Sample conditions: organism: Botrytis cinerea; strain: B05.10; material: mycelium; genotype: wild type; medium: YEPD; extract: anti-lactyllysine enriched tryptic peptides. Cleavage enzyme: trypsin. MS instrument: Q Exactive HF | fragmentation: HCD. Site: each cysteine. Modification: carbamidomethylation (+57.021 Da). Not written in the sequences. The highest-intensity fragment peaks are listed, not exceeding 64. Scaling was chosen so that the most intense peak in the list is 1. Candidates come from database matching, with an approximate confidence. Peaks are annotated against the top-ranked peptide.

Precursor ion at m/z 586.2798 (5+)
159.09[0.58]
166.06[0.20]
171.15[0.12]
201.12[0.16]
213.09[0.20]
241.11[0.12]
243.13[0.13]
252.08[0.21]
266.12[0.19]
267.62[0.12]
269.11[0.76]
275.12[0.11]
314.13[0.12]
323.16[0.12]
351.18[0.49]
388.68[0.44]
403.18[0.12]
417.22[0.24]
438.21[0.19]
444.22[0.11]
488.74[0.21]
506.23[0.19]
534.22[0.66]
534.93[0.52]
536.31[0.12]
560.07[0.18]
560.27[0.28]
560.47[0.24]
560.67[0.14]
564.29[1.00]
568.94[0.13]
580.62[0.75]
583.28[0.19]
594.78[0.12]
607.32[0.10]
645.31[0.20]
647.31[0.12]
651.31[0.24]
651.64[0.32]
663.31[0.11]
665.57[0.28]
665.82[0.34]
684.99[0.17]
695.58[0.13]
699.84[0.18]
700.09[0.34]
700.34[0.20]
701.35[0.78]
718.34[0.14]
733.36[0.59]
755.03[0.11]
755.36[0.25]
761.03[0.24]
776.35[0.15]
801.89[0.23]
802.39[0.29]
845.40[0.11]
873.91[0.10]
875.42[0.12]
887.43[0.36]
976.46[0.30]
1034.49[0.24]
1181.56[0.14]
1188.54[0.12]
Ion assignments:
y3	417.22
y4	564.29
y5	701.35
y5 2+	351.18
y6	887.43
y6 2+	444.22
y7	1034.49
y8	1181.56
y11 2+	733.36
y12 2+	801.89
y12 3+	534.93
y13 3+	580.62
y15 3+	651.31
y16 3+	684.99
y18 3+	761.03
y23 5+	560.07
b2	269.11
b5	534.22
b5 2+	267.62
b6	647.31
b7	776.35
b7 2+	388.68
b8	875.42
b8 2+	438.21
b9	976.46
b9 2+	488.74
b11	1188.54
b11 2+	594.78
b12 2+	663.31
b16 2+	873.91
a2	241.11
a5	506.23
internal-VT	201.12
internal-PD	213.09
internal-IE	243.13
internal-HAG	266.12
internal-HH	275.12
internal-TPD	314.13
internal-HAGH	403.18
imm. W	159.09
y23 5+ iso1	560.27
y23 5+ iso2	560.47
y23 5+ iso3	560.67
y15 3+ iso1	651.64
y12 2+ iso1	802.39
Peptide: MHAGHIEVTPDHHGNIFFWHFQNR
Confidence: high, 99%
Modifications: none | Calculated mass: 2926.3623 Da | Error: +0.1 ppm | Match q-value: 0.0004 | Observed mass: 2926.363 Da | Residues the ladder does not order: A3-H5, P10-D11, G14-I16, Q22-R24